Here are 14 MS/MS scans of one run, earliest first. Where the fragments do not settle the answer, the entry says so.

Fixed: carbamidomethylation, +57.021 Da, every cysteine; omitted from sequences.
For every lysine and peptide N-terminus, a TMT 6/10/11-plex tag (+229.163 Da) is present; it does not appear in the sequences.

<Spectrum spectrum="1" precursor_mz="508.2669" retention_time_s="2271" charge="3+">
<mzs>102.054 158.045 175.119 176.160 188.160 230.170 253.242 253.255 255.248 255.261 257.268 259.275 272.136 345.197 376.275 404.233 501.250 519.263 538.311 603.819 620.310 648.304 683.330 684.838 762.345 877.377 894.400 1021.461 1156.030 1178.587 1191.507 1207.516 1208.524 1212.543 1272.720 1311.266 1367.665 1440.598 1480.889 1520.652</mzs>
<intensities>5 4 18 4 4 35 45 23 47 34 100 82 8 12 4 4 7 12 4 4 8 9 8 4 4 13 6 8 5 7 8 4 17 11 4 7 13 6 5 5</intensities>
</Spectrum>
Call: DSSENDKNR
Probability correct: 99%
Not ruled out: -
Chemical formula: C55[13C]8H105N17[15N]2O24 | Theoretical neutral mass: 1521.7789 Da | Mass error: -0.0 ppm | Taxon: Mytilus galloprovincialis | Neutral mass: 1521.779 Da
Peak identities:
* 102.054 = immonium E
* 175.119 = y1
* 230.170 = intact tag
* 272.136 = y2-NH3
* 345.197 = b1
* 404.233 = a2
* 501.250 = b3-H2O
* 519.263 = b3
* 620.310 = a4
* 648.304 = b4
* 762.345 = b5
* 877.377 = b6
* 1178.587 = y8

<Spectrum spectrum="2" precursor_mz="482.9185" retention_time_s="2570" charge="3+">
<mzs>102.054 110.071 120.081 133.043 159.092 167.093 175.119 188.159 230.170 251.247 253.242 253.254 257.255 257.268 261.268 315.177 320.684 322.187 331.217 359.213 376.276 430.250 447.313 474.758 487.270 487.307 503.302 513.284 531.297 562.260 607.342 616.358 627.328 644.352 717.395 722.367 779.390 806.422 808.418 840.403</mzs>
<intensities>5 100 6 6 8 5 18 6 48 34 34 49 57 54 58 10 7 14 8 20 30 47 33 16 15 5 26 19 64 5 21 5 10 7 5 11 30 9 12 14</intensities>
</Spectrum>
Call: EATHGDCAK
Probability correct: 99%
Not ruled out: -
Chemical formula: C54[13C]8H101N15[15N]2O20S | Theoretical neutral mass: 1445.7339 Da | Mass error: -0.1 ppm | Neutral mass: 1445.734 Da
Peak identities:
* 102.054 = immonium E
* 110.071 = immonium H
* 133.043 = immonium C(cam)
* 230.170 = intact tag
* 331.217 = a1
* 359.213 = b1
* 376.276 = y1
* 430.250 = b2
* 447.313 = y2
* 503.302 = a3
* 513.284 = b3-H2O
* 531.297 = b3
* 607.342 = y3
* 722.367 = y4
* 779.390 = y5
* 840.403 = b6

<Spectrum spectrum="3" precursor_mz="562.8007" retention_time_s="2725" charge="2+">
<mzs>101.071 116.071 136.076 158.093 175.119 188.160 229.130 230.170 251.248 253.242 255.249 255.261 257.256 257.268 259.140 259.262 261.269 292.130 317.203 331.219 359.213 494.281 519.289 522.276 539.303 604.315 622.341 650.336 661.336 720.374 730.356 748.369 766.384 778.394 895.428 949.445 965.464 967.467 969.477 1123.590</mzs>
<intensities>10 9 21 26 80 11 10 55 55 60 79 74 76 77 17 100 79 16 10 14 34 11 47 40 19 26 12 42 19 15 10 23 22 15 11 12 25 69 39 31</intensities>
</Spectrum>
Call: EYQQTAR
Probability correct: 99%
Not ruled out: -
Chemical formula: C45[13C]4H78N13[15N]O16 | Theoretical neutral mass: 1123.5825 Da | Mass error: +3.9 ppm | Taxon: Mytilus galloprovincialis | Neutral mass: 1123.587 Da
Peak identities:
* 101.071 = immonium Q
* 136.076 = immonium Y
* 158.093 = y1-NH3
* 175.119 = y1
* 229.130 = y2-NH3
* 230.170 = intact tag
* 331.219 = a1
* 359.213 = b1
* 494.281 = a2
* 522.276 = b2
* 622.341 = a3
* 650.336 = b3
* 748.369 = y6-H2O
* 766.384 = y6
* 778.394 = b4

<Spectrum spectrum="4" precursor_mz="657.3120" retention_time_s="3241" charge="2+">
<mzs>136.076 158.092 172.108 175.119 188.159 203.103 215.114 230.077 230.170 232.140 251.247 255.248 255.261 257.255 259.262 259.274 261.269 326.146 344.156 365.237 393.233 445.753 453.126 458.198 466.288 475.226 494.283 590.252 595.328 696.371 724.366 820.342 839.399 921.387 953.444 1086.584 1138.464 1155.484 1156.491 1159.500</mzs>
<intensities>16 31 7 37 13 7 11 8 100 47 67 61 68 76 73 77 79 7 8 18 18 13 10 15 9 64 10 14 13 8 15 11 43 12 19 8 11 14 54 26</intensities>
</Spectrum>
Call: YTTEDNEGR
Probability correct: 99%
Not ruled out: -
Chemical formula: C51[13C]4H85N14[15N]O22 | Theoretical neutral mass: 1312.6098 Da | Mass error: -0.3 ppm | Taxon: Mytilus galloprovincialis | Neutral mass: 1312.609 Da
Peak identities:
* 136.076 = immonium Y
* 158.092 = y1-NH3
* 175.119 = y1
* 215.114 = y2-NH3
* 230.170 = intact tag
* 232.140 = y2
* 344.156 = y3-NH3
* 365.237 = a1
* 393.233 = b1
* 458.198 = y4-NH3
* 466.288 = a2
* 475.226 = y4
* 494.283 = b2
* 590.252 = y5
* 595.328 = b3
* 696.371 = a4
* 724.366 = b4
* 820.342 = y7
* 839.399 = b5
* 921.387 = y8
* 953.444 = b6

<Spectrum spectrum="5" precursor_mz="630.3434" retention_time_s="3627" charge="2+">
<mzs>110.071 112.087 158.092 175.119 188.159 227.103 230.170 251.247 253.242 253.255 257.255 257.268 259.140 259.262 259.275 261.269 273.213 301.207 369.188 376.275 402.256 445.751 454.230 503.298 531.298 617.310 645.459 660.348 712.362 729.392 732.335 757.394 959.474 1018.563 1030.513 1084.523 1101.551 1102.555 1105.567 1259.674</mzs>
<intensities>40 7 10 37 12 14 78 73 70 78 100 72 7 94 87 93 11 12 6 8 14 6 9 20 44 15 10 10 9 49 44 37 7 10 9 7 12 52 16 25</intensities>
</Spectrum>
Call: ATEPEVQTR
Probability correct: 99%
Not ruled out: -
Chemical formula: C50[13C]4H91N14[15N]O19 | Theoretical neutral mass: 1258.6720 Da | Mass error: +0.2 ppm | Taxon: Mytilus galloprovincialis | Neutral mass: 1258.672 Da
Peak identities:
* 112.087 = immonium R-NH3
* 158.092 = y1-NH3
* 175.119 = y1
* 230.170 = intact tag
* 259.140 = y2-NH3
* 273.213 = a1
* 301.207 = b1
* 402.256 = b2
* 503.298 = y4
* 531.298 = b3
* 712.362 = y6-NH3
* 729.392 = y6
* 757.394 = b5
* 959.474 = y8
* 1259.674 = prec

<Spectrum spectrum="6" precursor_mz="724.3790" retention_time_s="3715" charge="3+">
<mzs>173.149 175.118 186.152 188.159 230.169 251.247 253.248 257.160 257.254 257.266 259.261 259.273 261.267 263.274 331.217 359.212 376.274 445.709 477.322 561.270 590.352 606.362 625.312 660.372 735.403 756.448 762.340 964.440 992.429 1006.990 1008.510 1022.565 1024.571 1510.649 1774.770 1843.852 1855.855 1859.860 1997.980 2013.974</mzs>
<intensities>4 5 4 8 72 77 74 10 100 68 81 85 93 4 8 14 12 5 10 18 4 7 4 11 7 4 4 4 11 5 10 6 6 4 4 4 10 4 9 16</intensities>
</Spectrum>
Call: ESDSNTESKEETK
Probability correct: 90%
Not ruled out: -
Chemical formula: C81[13C]12H154N19[15N]3O36 | Theoretical neutral mass: 2170.1210 Da | Mass error: -2.7 ppm | Taxon: Mytilus galloprovincialis | Neutral mass: 2170.115 Da
Peak identities:
* 230.169 = intact tag
* 331.217 = a1
* 359.212 = b1
* 376.274 = y1
* 477.322 = y2
* 561.270 = b3
* 590.352 = y6++
* 606.362 = y3
* 735.403 = y4
* 762.340 = b5
* 964.440 = a7
* 992.429 = b7

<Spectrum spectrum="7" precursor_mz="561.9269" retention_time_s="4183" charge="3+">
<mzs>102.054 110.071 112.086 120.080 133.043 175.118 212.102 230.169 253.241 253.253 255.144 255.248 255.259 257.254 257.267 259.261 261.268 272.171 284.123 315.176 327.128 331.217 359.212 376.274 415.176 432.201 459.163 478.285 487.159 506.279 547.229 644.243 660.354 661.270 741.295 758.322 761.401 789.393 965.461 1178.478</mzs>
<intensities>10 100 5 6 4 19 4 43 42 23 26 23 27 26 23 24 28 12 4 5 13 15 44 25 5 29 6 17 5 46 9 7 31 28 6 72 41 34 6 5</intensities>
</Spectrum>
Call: EFPGEHPNDCPR
Probability correct: 99%
Not ruled out: -
Chemical formula: C69[13C]4H107N20[15N]O23S | Theoretical neutral mass: 1682.7674 Da | Mass error: -5.1 ppm | Taxon: Mytilus galloprovincialis | Neutral mass: 1682.759 Da
Peak identities:
* 102.054 = immonium E
* 110.071 = immonium H
* 112.086 = immonium R-NH3
* 120.080 = immonium F
* 133.043 = immonium C(cam)
* 175.118 = y1
* 212.102 = int. PN
* 230.169 = intact tag
* 255.144 = y2-NH3
* 272.171 = y2
* 284.123 = int. PGE
* 327.128 = int. PND
* 331.217 = a1
* 359.212 = b1
* 415.176 = y3-NH3
* 432.201 = y3
* 478.285 = a2
* 487.159 = int. PNDC
* 506.279 = b2
* 547.229 = y4
* 644.243 = y5-NH3
* 660.354 = b4
* 661.270 = y5
* 741.295 = y6-NH3
* 758.322 = y6
* 761.401 = a5
* 789.393 = b5

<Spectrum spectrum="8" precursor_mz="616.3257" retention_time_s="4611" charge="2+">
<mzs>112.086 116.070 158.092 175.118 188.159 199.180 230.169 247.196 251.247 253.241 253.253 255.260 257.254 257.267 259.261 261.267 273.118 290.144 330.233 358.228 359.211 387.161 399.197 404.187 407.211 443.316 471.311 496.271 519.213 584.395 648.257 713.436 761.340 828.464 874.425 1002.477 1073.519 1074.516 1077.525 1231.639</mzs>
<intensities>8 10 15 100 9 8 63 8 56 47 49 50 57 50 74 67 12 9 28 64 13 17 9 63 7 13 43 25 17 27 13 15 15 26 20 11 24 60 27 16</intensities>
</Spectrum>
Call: QILEDNDR
Probability correct: 99%
Not ruled out: -
Chemical formula: C48[13C]4H87N14[15N]O19 | Theoretical neutral mass: 1230.6407 Da | Mass error: -3.1 ppm | Taxon: Mytilus galloprovincialis | Neutral mass: 1230.637 Da
Peak identities:
* 112.086 = immonium R-NH3
* 158.092 = y1-NH3
* 175.118 = y1
* 230.169 = intact tag
* 273.118 = y2-NH3
* 290.144 = y2
* 330.233 = a1
* 358.228 = b1
* 387.161 = y3-NH3
* 404.187 = y3
* 443.316 = a2
* 471.311 = b2
* 519.213 = y4
* 584.395 = b3
* 648.257 = y5
* 713.436 = b4
* 761.340 = y6
* 828.464 = b5
* 874.425 = y7
* 1231.639 = prec

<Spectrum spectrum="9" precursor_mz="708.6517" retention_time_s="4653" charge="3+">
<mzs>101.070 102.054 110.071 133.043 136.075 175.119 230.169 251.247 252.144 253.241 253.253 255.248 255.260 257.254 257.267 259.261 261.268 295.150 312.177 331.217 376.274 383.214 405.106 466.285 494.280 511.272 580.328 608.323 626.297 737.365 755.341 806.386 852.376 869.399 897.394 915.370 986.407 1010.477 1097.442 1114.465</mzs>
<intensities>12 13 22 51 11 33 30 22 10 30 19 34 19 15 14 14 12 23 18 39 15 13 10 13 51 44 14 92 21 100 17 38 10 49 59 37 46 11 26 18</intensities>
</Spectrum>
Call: TYNECLQACEDQAHR
Probability correct: 99%
Not ruled out: -
Chemical formula: C83[13C]4H135N26[15N]O31S2 | Theoretical neutral mass: 2122.9363 Da | Mass error: -1.4 ppm | Taxon: Mytilus galloprovincialis | Neutral mass: 2122.933 Da
Peak identities:
* 101.070 = immonium Q
* 102.054 = immonium E
* 110.071 = immonium H
* 133.043 = immonium C(cam)
* 136.075 = immonium Y
* 175.119 = y1
* 230.169 = intact tag
* 295.150 = y2-NH3
* 312.177 = y2
* 331.217 = b1
* 383.214 = y3
* 405.106 = int. CED
* 466.285 = a2
* 494.280 = b2
* 511.272 = y4
* 580.328 = a3
* 608.323 = b3
* 626.297 = y5
* 737.365 = b4
* 755.341 = y6
* 869.399 = a5
* 897.394 = b5
* 915.370 = y7
* 986.407 = y8
* 1010.477 = b6
* 1097.442 = y9-NH3
* 1114.465 = y9

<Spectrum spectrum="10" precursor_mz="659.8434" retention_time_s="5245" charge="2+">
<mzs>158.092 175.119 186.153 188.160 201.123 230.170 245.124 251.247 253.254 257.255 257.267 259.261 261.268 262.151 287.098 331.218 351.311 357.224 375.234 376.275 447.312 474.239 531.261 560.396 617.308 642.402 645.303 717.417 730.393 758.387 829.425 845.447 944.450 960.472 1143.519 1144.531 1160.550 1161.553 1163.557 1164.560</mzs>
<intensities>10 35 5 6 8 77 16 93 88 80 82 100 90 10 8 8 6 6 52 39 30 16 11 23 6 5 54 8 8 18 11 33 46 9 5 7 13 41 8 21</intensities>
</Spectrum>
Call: EDGNLADISR
Probability correct: 99%
Not ruled out: -
Chemical formula: C51[13C]4H92N15[15N]O21 | Theoretical neutral mass: 1317.6727 Da | Mass error: -0.4 ppm | Taxon: Mytilus galloprovincialis | Neutral mass: 1317.672 Da
Peak identities:
* 158.092 = y1-NH3
* 175.119 = y1
* 230.170 = intact tag
* 245.124 = y2-NH3
* 262.151 = y2
* 287.098 = int. DGN
* 331.218 = a1
* 357.224 = y3-H2O
* 375.234 = y3
* 474.239 = b2
* 531.261 = b3
* 617.308 = a4
* 645.303 = b4
* 730.393 = a5
* 758.387 = b5
* 829.425 = b6
* 845.447 = y8
* 944.450 = b7
* 960.472 = y9

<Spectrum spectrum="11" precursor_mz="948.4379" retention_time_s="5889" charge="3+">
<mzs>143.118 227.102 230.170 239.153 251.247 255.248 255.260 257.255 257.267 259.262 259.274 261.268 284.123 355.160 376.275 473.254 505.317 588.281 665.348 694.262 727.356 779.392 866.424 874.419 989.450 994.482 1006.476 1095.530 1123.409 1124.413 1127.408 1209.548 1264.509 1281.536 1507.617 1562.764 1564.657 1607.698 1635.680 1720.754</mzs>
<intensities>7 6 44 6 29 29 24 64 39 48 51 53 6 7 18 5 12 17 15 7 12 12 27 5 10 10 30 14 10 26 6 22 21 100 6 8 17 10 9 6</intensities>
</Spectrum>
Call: NEDRFDCDPEGAITQSNCEK
Probability correct: 99%
Not ruled out: -
Chemical formula: C110[13C]8H185N31[15N]2O44S2 | Theoretical neutral mass: 2842.2904 Da | Mass error: +0.5 ppm | Taxon: Mytilus galloprovincialis | Neutral mass: 2842.292 Da
Peak identities:
* 227.102 = int. PE
* 230.170 = intact tag
* 284.123 = int. PEG
* 355.160 = int. PEGA
* 376.275 = y1
* 473.254 = b2
* 505.317 = y2
* 588.281 = b3
* 665.348 = y3
* 727.356 = b4-NH3
* 779.392 = y4
* 866.424 = y5
* 874.419 = b5-NH3
* 989.450 = b15++
* 994.482 = y6
* 1006.476 = b6
* 1095.530 = y7
* 1264.509 = b8-NH3
* 1281.536 = b8
* 1507.617 = b10
* 1562.764 = y12
* 1564.657 = b11
* 1607.698 = a12
* 1635.680 = b12

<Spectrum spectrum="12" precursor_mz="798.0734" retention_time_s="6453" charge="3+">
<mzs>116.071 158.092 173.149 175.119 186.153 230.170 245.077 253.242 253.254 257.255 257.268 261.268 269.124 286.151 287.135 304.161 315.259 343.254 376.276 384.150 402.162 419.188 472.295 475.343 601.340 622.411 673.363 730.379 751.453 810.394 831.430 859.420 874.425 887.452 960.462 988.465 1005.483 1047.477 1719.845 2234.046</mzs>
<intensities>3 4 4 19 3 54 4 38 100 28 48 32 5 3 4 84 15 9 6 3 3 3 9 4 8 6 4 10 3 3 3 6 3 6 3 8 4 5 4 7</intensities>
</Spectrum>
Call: IEEEEEKCNQLIDER
Probability correct: 99%
Not ruled out: -
Chemical formula: C94[13C]8H168N24[15N]2O37S | Theoretical neutral mass: 2391.1993 Da | Mass error: -0.4 ppm | Taxon: Mytilus galloprovincialis | Neutral mass: 2391.198 Da
Peak identities:
* 158.092 = y1-NH3
* 175.119 = y1
* 230.170 = intact tag
* 286.151 = y2-H2O
* 287.135 = y2-NH3
* 304.161 = y2
* 315.259 = a1
* 343.254 = b1
* 402.162 = y3-NH3
* 419.188 = y3
* 472.295 = b2
* 601.340 = b3
* 673.363 = b7++
* 730.379 = b4
* 810.394 = b9++
* 831.430 = a5
* 859.420 = b5
* 874.425 = b10++
* 887.452 = y7
* 988.465 = b6
* 1047.477 = y8

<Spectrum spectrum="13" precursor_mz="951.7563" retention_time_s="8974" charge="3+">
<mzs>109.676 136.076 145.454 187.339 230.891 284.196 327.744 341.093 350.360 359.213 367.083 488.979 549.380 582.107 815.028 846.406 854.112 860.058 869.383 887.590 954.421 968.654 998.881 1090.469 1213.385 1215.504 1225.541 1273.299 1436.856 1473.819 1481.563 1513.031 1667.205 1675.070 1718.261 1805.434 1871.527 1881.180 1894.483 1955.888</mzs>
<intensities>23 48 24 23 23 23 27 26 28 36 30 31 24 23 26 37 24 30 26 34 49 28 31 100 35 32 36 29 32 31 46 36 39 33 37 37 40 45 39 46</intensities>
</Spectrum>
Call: ELSDGDEDYFQEEIGTNTDSFGR
Probability correct: 60%
Not ruled out: -
Neutral mass: 2852.247 Da
Peak identities:
* 136.076 = immonium Y
* 359.213 = b1
* 846.406 = b6
* 954.421 = y9
* 1090.469 = b8

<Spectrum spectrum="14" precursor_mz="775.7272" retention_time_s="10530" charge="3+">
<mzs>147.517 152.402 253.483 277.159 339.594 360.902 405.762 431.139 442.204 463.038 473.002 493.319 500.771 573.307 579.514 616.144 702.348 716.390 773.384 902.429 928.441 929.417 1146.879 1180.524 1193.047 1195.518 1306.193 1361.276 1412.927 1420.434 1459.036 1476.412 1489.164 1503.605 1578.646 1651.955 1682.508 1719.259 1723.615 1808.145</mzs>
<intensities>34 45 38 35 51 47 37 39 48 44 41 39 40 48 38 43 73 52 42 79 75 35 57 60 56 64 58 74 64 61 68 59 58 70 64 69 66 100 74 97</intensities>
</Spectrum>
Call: DEVEAEATSVTFTLADEIR
Probability correct: 90%
Not ruled out: -
Chemical formula: C97[13C]4H162N23[15N]O38 | Theoretical neutral mass: 2324.1586 Da | Mass error: +0.5 ppm | Taxon: Mytilus galloprovincialis | Neutral mass: 2324.160 Da
Peak identities:
* 573.307 = b3
* 702.348 = b4
* 716.390 = y6
* 773.384 = b5
* 902.429 = b6

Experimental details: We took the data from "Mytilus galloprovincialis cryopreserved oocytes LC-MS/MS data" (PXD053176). The sample was taken from Mytilus galloprovincialis. Sample details: material: oocytes; multiplexed conditions: seawater control, DMSO 1.5 M, ethylene glycol 1.5 M, each cryoprotectant with flash freezing or monitored slow freezing; fraction: 1. The digest was prepared with trypsin. Acquisition was done on LTQ Orbitrap Elite.